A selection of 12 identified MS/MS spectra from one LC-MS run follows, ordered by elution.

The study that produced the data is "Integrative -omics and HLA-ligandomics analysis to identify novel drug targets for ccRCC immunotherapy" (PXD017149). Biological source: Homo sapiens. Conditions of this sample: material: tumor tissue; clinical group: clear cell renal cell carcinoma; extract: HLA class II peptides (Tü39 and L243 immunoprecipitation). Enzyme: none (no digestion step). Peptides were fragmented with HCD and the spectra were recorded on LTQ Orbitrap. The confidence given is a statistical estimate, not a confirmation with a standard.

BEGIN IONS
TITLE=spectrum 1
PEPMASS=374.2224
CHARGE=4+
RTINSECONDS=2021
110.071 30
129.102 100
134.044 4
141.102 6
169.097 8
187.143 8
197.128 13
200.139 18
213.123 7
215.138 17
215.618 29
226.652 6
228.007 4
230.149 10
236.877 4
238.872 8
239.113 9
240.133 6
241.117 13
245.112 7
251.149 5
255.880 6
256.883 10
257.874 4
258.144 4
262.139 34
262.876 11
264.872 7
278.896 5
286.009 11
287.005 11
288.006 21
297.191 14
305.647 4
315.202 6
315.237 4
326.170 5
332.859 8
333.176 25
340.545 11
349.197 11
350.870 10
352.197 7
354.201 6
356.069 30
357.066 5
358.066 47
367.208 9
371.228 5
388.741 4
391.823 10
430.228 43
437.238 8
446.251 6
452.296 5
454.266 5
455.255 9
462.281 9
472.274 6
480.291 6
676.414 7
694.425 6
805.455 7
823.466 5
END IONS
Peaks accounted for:
| m/z | ion |
|---|---|
| 110.071 | imm(H) |
| 134.044 | y1 |
| 215.618 | y4++ |
| 230.149 | a2 |
| 240.133 | b2-H2O |
| 241.117 | b2-NH3 |
| 245.112 | y2-NH3 |
| 258.144 | b2 |
| 262.139 | y2 |
| 297.191 | int PAK |
| 333.176 | y3 |
| 349.197 | int HTK-H2O |
| 352.197 | int TIH |
| 354.201 | b3-NH3 |
| 367.208 | int HTK |
| 371.228 | b3 |
| 430.228 | y4 |
| 446.251 | y8-H2O++ |
| 454.266 | b4-H2O |
| 455.255 | y8++ |
| 472.274 | b4 |
| 480.291 | int IHTK |
| 805.455 | b7-H2O |
| 823.466 | b7 |
Putative peptide: KEITIHTKLPAKD, probability 99%
Backbone bonds with an ion: 9 of 12

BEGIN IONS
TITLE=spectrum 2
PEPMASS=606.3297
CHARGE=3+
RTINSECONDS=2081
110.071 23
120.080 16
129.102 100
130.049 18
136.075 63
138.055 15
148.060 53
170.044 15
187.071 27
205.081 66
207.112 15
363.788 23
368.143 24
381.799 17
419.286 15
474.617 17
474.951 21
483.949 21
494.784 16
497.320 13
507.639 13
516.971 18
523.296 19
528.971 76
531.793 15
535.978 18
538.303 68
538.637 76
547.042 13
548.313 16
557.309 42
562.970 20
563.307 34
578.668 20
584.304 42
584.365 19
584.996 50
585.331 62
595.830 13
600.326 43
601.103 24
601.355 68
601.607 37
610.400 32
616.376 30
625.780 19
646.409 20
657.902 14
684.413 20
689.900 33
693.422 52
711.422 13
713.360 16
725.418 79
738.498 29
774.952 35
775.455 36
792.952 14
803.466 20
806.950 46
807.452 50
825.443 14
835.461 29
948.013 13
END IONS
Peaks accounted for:
| m/z | ion |
|---|---|
| 110.071 | imm(H) |
| 130.049 | y1-H2O |
| 136.075 | imm(Y) |
| 148.060 | y1 |
| 187.071 | y2-H2O |
| 205.081 | y2 |
| 368.143 | y3 |
| 419.286 | b7++ |
| 497.320 | b4 |
| 584.996 | precursor-CH4SO+++ |
| 585.331 | precursor-CH4SO+++ iso1 |
| 600.326 | precursor-H2O+++ |
| 610.400 | b5 |
| 616.376 | b10-H2O++ |
| 689.900 | b11++ |
| 725.418 | b12++ |
| 738.498 | b6 |
| 806.950 | b13++ |
| 807.452 | b13++ iso1 |
| 835.461 | b14++ |
Putative peptide: INRIIKVM[Oxidation]KHEAYGE, probability 99%
Backbone bonds with an ion: 8 of 14

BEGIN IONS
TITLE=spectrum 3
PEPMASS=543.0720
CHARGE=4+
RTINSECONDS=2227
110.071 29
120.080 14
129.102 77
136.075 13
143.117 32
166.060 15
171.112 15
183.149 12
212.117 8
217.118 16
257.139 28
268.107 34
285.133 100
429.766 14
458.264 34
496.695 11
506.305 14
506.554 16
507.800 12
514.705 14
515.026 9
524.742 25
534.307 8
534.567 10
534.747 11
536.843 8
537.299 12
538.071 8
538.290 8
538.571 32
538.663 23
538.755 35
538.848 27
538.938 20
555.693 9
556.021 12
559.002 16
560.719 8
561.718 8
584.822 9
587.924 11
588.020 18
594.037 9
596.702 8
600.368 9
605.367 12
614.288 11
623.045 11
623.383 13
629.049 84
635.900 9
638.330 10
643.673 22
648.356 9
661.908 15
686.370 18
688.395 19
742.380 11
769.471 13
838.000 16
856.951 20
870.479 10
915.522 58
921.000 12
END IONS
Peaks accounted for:
| m/z | ion |
|---|---|
| 110.071 | imm(H) |
| 120.080 | imm(F) |
| 257.139 | a2 |
| 285.133 | b2 |
| 506.305 | y18++++ |
| 506.554 | y18++++ iso1 |
| 538.571 | precursor-H2O++++ |
| 559.002 | y15+++ |
| 596.702 | y16+++ |
| 605.367 | y11++ |
| 614.288 | y6 |
| 629.049 | y17+++ |
| 661.908 | y12++ |
| 742.380 | y7 |
| 769.471 | y14++ |
| 838.000 | y15++ |
| 870.479 | y8 |
Putative peptide: FHPLHSKIIIIKKGHAKDS, probability 99%
Backbone bonds with an ion: 10 of 18

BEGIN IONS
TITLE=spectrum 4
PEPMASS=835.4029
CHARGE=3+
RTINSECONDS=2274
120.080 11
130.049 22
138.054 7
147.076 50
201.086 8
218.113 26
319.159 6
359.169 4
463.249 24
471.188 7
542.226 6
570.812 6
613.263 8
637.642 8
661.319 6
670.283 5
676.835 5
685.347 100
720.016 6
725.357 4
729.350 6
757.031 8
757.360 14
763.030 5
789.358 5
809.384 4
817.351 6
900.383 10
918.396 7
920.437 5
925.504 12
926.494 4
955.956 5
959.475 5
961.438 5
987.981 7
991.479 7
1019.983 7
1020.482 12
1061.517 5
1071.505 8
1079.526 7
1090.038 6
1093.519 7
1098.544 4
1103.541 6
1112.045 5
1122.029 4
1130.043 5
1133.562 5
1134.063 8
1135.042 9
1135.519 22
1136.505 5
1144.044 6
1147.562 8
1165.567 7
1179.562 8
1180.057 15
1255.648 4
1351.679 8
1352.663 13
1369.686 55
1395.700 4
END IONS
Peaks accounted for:
| m/z | ion |
|---|---|
| 120.080 | b2-NH3++ |
| 130.049 | y1-NH3 |
| 147.076 | y1 |
| 201.086 | y2-NH3 |
| 218.113 | y2 |
| 319.159 | y3 |
| 463.249 | b9++ |
| 471.188 | int PPM[Oxidation]E |
| 542.226 | int PPM[Oxidation]EA |
| 570.812 | b11++ |
| 613.263 | int PPM[Oxidation]EAA |
| 676.835 | b13-NH3++ |
| 685.347 | b13++ |
| 725.357 | b14-NH3++ |
| 920.437 | b17++ |
| 955.956 | b18++ |
| 961.438 | y19++ |
| 991.479 | b19++ |
| 1019.983 | b20++ |
| 1020.482 | b20++ iso1 |
| 1071.505 | y11-CH4SO |
| 1093.519 | b21++ |
| 1135.042 | b22-H2O++ |
| 1144.044 | b22++ |
| 1179.562 | b23++ |
| 1180.057 | b23++ iso1 |
| 1351.679 | b13-H2O |
| 1352.663 | b13-NH3 |
| 1369.686 | b13 |
Putative peptide: VRRGNVAGDSKNDPPM[Oxidation]EAAGFTAQ, probability 90%
Backbone bonds with an ion: 11 of 23

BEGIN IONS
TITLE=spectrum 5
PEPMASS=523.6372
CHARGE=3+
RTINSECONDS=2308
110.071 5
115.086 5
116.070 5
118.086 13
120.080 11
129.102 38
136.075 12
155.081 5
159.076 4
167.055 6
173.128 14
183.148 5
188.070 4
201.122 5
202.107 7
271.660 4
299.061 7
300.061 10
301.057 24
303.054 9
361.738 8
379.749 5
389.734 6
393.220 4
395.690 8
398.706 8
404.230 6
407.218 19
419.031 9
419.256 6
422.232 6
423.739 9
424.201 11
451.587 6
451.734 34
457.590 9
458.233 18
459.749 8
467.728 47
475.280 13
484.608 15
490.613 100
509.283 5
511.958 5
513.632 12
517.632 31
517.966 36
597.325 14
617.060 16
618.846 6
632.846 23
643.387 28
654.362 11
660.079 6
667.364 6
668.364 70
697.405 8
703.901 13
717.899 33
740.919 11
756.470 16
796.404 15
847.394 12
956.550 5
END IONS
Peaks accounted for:
| m/z | ion |
|---|---|
| 118.086 | y1 |
| 159.076 | b2 |
| 271.660 | b5++ |
| 398.706 | b8-NH3++ |
| 407.218 | b8++ |
| 517.632 | precursor-H2O+++ |
| 517.966 | precursor-H2O+++ iso1 |
| 597.325 | b12-NH3++ |
| 632.846 | b13-NH3++ |
| 643.387 | y7 |
| 667.364 | b7-NH3 |
| 668.364 | b14-NH3++ |
| 697.405 | y14-NH3++ |
| 717.899 | b15-NH3++ |
| 740.919 | y15-NH3++ |
| 756.470 | y8 |
| 796.404 | b8-NH3 |
| 956.550 | y10 |
Putative peptide: ASARRAAELGARAAVV, probability 90%
Backbone bonds with an ion: 6 of 15

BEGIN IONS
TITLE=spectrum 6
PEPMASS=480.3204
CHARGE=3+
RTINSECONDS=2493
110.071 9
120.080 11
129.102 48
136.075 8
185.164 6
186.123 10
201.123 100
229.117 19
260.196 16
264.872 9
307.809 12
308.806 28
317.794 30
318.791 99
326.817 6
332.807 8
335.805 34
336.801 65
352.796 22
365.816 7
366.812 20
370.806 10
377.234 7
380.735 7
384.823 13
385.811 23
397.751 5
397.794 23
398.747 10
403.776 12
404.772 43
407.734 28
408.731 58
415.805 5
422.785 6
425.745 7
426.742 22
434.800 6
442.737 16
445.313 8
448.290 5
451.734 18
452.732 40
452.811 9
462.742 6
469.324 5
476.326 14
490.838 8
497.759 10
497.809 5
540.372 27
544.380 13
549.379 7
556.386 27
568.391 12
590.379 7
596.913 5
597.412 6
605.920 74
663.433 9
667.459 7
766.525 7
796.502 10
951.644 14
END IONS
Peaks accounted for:
| m/z | ion |
|---|---|
| 201.123 | a2 |
| 229.117 | b2 |
| 260.196 | y2 |
| 445.313 | y4 |
| 448.290 | b8++ |
| 469.324 | int IRAK |
| 544.380 | y5 |
| 556.386 | y10++ |
| 590.379 | b11++ |
| 597.412 | y11-NH3++ |
| 605.920 | y11++ |
| 796.502 | b7 |
Putative peptide: DIVIRAKVVGKKL, probability 99%
Backbone bonds with an ion: 6 of 12

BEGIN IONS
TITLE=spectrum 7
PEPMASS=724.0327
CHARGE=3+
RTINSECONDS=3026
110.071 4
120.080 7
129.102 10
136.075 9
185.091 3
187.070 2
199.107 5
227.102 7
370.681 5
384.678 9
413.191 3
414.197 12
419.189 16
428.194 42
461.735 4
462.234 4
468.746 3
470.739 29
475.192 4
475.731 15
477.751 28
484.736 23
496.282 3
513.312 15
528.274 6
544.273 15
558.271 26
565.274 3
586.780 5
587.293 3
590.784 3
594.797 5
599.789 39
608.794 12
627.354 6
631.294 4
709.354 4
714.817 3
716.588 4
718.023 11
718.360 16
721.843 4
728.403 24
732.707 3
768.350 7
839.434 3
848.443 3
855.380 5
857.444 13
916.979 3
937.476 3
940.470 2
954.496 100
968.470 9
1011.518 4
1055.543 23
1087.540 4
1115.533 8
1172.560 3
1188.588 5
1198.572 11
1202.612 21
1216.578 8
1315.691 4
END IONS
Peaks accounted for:
| m/z | ion |
|---|---|
| 110.071 | imm(H) |
| 120.080 | imm(F) |
| 199.107 | int TP |
| 227.102 | int EP |
| 384.678 | b6++ |
| 419.189 | b7-H2O++ |
| 428.194 | b7++ |
| 468.746 | y9-H2O++ |
| 475.192 | b4 |
| 475.731 | b8-H2O++ |
| 477.751 | y9++ |
| 484.736 | b8++ |
| 496.282 | y5-NH3 |
| 513.312 | y5 |
| 528.274 | y10++ |
| 558.271 | b9++ |
| 599.789 | b10-H2O++ |
| 608.794 | b10++ |
| 627.354 | y6 |
| 631.294 | b5 |
| 718.023 | precursor-H2O+++ |
| 718.360 | precursor-H2O+++ iso1 |
| 721.843 | b12++ |
| 728.403 | y7 |
| 768.350 | b6 |
| 839.434 | y8-H2O |
| 848.443 | y15++ |
| 855.380 | b7 |
| 857.444 | y8 |
| 916.979 | y16++ |
| 937.476 | y9-NH3 |
| 940.470 | a8 |
| 954.496 | y9 |
| 968.470 | b8 |
| 1055.543 | y10 |
| 1087.540 | a9 |
| 1115.533 | b9 |
| 1188.588 | a10 |
| 1198.572 | b10-H2O |
| 1202.612 | y11 |
| 1216.578 | b10 |
| 1315.691 | y12 |
Putative peptide: [Gln->pyro-Glu]-QEPHRHSIFTPETNPRAGL, probability 99%
Backbone bonds with an ion: 12 of 18

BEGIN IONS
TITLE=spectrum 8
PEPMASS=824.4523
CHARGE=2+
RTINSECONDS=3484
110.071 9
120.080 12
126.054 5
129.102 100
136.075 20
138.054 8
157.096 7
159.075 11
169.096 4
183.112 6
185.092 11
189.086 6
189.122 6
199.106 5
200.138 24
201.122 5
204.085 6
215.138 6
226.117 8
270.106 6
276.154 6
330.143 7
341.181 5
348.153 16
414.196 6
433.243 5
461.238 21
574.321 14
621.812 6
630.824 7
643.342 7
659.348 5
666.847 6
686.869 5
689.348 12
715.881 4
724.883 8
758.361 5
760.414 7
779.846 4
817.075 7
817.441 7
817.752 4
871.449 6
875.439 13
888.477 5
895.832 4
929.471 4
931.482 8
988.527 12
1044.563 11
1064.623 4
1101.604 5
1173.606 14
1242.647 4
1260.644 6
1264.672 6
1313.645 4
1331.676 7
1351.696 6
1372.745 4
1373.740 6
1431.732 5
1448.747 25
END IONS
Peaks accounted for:
| m/z | ion |
|---|---|
| 136.075 | imm(Y) |
| 183.112 | b2-NH3 |
| 189.122 | y2 |
| 200.138 | b2 |
| 276.154 | y3 |
| 330.143 | int PSY-H2O |
| 348.153 | int PSY |
| 461.238 | int PSYL |
| 574.321 | int PSYLI |
| 643.342 | b6-NH3 |
| 686.869 | b12++ |
| 689.348 | int PSYLID |
| 715.881 | y13-H2O++ |
| 724.883 | y13++ |
| 760.414 | y7 |
| 871.449 | b8-NH3 |
| 875.439 | y8 |
| 888.477 | b8 |
| 988.527 | y9 |
| 1101.604 | y10 |
| 1264.672 | y11 |
| 1351.696 | y12 |
| 1372.745 | b12 |
| 1373.740 | b12 iso1 |
| 1431.732 | y13-NH3 |
| 1448.747 | y13 |
Putative peptide: AKPSYLIDKNLESAV, probability 99%
Backbone bonds with an ion: 9 of 14

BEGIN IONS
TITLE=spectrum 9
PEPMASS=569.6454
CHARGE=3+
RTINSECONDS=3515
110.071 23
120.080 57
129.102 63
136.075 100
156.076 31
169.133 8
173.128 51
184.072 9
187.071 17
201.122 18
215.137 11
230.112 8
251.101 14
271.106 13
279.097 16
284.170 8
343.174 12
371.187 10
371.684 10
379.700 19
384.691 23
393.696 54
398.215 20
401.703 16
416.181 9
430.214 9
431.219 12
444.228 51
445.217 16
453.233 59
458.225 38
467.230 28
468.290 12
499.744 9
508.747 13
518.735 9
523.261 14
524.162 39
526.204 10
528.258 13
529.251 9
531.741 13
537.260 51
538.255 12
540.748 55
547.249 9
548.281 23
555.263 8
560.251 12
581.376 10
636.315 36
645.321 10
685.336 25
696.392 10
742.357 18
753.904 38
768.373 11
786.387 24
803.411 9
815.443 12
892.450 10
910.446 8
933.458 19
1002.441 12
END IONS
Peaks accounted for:
| m/z | ion |
|---|---|
| 110.071 | imm(H) |
| 136.075 | imm(Y) |
| 156.076 | y1 |
| 173.128 | a2 |
| 201.122 | b2 |
| 284.170 | y2 |
| 343.174 | int DAR |
| 468.290 | y4 |
| 528.258 | b9++ |
| 555.263 | b10-NH3++ |
| 581.376 | y5 |
| 696.392 | y12++ |
| 753.904 | y13++ |
| 892.450 | b8 |
Putative peptide: TVDARVYSYALALKH, probability 99%
Backbone bonds with an ion: 8 of 14

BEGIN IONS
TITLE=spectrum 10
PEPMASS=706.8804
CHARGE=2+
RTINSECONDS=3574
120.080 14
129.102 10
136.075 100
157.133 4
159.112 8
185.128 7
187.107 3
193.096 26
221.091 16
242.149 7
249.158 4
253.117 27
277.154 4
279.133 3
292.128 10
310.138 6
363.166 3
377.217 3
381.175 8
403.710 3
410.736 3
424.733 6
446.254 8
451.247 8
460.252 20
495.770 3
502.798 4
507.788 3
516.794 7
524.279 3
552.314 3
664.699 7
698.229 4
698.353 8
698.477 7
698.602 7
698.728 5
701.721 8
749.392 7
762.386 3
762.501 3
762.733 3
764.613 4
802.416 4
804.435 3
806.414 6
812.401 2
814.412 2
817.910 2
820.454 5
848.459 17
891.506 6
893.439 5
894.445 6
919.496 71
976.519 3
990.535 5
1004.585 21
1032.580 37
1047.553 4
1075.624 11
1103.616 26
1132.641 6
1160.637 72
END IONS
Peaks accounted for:
| m/z | ion |
|---|---|
| 136.075 | imm(Y) |
| 157.133 | int AI-CO |
| 185.128 | int AI |
| 193.096 | int GY-CO |
| 221.091 | int GY |
| 242.149 | b2 |
| 253.117 | y2 |
| 292.128 | y3-H2O |
| 310.138 | y3 |
| 363.166 | y4-H2O |
| 381.175 | y4 |
| 424.733 | b7++ |
| 451.247 | b8-H2O++ |
| 460.252 | b8++ |
| 507.788 | b9-H2O++ |
| 516.794 | b9++ |
| 552.314 | b10++ |
| 749.392 | b6 |
| 848.459 | b7 |
| 891.506 | a8 |
| 919.496 | b8 |
| 1004.585 | a9 |
| 1032.580 | b9 |
| 1075.624 | a10 |
| 1103.616 | b10 |
| 1132.641 | a11 |
| 1160.637 | b11 |
Putative peptide: LQRSYTVAIAGYA, probability 99%
Backbone bonds with an ion: 7 of 12

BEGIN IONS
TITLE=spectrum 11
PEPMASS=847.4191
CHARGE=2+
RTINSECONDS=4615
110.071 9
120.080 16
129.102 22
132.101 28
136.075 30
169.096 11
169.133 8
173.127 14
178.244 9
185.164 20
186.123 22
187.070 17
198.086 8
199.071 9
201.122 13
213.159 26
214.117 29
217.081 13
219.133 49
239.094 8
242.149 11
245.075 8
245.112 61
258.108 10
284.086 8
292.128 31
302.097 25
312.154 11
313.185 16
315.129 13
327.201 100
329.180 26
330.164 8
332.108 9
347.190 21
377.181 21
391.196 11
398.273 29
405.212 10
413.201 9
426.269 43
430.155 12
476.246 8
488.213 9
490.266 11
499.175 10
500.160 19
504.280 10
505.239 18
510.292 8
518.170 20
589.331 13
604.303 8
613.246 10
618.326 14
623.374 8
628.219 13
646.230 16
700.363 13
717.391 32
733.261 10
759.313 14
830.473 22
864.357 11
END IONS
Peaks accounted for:
| m/z | ion |
|---|---|
| 132.101 | y1 |
| 136.075 | imm(Y) |
| 185.164 | a2 |
| 186.123 | int VN-CO |
| 187.070 | int GE |
| 199.071 | int SE-H2O |
| 201.122 | y2-H2O |
| 213.159 | b2 |
| 214.117 | int VN |
| 217.081 | int SE |
| 219.133 | y2 |
| 242.149 | int QI |
| 245.075 | int ED |
| 258.108 | int EQ |
| 284.086 | int EDG-H2O |
| 292.128 | int YQ |
| 302.097 | int EDG |
| 313.185 | int VNV |
| 315.129 | int GEQ |
| 327.201 | b3 |
| 329.180 | y3-H2O |
| 330.164 | y3-NH3 |
| 332.108 | int SED |
| 347.190 | y3 |
| 377.181 | int NVY |
| 391.196 | int VYQ |
| 398.273 | a4 |
| 405.212 | int YQI |
| 426.269 | b4 |
| 430.155 | int DGEQ |
| 476.246 | int VNVY |
| 504.280 | int VYQI |
| 505.239 | int NVYQ |
| 589.331 | b5 |
| 700.363 | b6-NH3 |
| 717.391 | b6 |
| 759.313 | y7-H2O |
| 830.473 | b7 |
| 864.357 | y8 |
Putative peptide: IVNVYQISEDGEQSL, probability 99%
Backbone bonds with an ion: 9 of 14

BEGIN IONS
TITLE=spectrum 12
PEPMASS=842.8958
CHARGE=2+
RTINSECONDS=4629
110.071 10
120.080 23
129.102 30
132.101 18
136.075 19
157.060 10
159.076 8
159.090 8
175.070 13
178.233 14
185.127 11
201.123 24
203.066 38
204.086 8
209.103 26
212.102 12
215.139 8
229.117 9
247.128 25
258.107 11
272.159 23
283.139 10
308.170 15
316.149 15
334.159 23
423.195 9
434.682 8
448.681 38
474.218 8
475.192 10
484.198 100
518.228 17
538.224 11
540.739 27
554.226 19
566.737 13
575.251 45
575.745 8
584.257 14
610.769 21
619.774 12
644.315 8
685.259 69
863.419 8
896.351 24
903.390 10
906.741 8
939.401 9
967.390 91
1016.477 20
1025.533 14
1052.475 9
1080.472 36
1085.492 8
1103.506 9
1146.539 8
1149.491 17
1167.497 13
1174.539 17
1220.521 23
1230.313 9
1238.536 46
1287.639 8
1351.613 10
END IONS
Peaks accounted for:
| m/z | ion |
|---|---|
| 110.071 | imm(H) |
| 132.101 | y1 |
| 159.076 | int SA |
| 175.070 | int SD-CO |
| 185.127 | int AL |
| 201.123 | int LS |
| 203.066 | int SD |
| 209.103 | b2 |
| 212.102 | int PN |
| 229.117 | y2-H2O |
| 247.128 | y2 |
| 272.159 | int ALS |
| 283.139 | int PNA |
| 308.170 | b3 |
| 316.149 | y3-H2O |
| 334.159 | y3 |
| 423.195 | b4 |
| 448.681 | b8++ |
| 475.192 | b9-H2O++ |
| 484.198 | b9++ |
| 538.224 | b5 |
| 540.739 | b10++ |
| 575.251 | b11-H2O++ |
| 575.745 | b11-NH3++ |
| 584.257 | b11++ |
| 610.769 | b12-H2O++ |
| 619.774 | b12++ |
| 685.259 | b6 |
| 896.351 | b8 |
| 903.390 | b9-CH4SO |
| 967.390 | b9 |
| 1016.477 | b10-CH4SO |
| 1052.475 | a10 |
| 1080.472 | b10 |
| 1103.506 | b11-CH4SO |
| 1149.491 | b11-H2O |
| 1167.497 | b11 |
| 1174.539 | b12-CH4SO |
| 1220.521 | b12-H2O |
| 1238.536 | b12 |
| 1351.613 | b13 |
Putative peptide: AHVDDM[Oxidation]PNALSALSDL, probability 99%
Backbone bonds with an ion: 13 of 15